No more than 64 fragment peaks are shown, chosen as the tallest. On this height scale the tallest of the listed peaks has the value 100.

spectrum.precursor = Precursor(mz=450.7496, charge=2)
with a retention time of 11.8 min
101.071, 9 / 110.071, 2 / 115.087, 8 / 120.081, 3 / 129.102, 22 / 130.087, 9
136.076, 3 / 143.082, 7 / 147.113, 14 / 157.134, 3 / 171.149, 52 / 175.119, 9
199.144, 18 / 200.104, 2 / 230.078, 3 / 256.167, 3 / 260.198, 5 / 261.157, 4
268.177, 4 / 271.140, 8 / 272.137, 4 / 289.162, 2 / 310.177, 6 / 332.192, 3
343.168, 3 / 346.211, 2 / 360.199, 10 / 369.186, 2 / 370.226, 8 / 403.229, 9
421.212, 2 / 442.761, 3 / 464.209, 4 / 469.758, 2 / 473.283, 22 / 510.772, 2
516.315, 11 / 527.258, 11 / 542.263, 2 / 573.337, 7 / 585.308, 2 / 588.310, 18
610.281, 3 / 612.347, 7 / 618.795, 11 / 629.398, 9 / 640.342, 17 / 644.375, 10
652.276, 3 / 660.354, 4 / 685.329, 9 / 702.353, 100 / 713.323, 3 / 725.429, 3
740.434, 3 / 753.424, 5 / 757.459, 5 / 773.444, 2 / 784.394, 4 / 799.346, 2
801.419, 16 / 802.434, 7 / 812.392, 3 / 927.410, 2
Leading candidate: VVNDLANR 99%
Modifications: none | Formula: C37H65N13O13 | Calculated mass: 899.4825 Da | Matched intensity: 48% | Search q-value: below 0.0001 | Protein: Dihydrolipoamide acetyltransferase component of pyruvate dehydrogenase complex (Celly_0487, F0R9Z3) | Position in protein: 337-344 | Taxon: Cellulophaga lytica | Neutral mass: 899.485 Da | Residues whose order the peaks leave open: none
Identified fragments: 171.15 [a2], 175.12 [y1], 199.14 [b2], 230.08 [int ND], 272.14 [y2-NH3], 289.16 [y2], 360.20 [y3], 473.28 [y4], 588.31 [y5], 685.33 [y6-NH3], 702.35 [y6], 784.39 [y7-NH3], 801.42 [y7]
Probable co-eluting peptide: AAQIIAANK (2+), giving 143.08 [b2], 147.11 [y1], 261.16 [y2], 271.14 [b3], 332.19 [y3], 403.23 [y4], 516.32 [y5], 629.40 [y6], 753.42 [b8], 757.46 [y7]

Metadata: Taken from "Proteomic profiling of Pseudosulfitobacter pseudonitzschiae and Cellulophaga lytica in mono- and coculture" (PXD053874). Species listed for the study: Cellulophaga lytica and Pseudosulfitobacter pseudonitzschiae. Conditions of this sample: material: cells from agar colonies; medium: RMAR agar (1.2% agar). The protein sample was treated with trypsin for digestion. Instrument and fragmentation method: Orbitrap Exploris 480, HCD.